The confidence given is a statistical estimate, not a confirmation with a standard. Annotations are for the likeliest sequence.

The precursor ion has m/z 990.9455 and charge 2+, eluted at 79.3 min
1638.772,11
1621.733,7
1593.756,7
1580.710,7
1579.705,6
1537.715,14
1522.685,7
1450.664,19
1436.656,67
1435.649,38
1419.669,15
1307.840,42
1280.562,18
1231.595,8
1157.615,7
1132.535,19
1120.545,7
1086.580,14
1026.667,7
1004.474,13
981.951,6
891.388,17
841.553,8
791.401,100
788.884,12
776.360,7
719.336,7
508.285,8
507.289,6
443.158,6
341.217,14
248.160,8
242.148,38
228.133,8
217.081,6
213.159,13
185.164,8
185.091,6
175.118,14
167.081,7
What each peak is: nothing assigned
Rank 1: unassigned
Neutral mass: 1979.876 Da

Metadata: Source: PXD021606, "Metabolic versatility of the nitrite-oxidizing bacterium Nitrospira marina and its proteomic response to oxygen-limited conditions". This one is from Nitrospira marina Nb-295. Recorded for this sample: strain: Nb-295; material: cells. The proteins had been digested by trypsin. The peptides were measured on Q Exactive.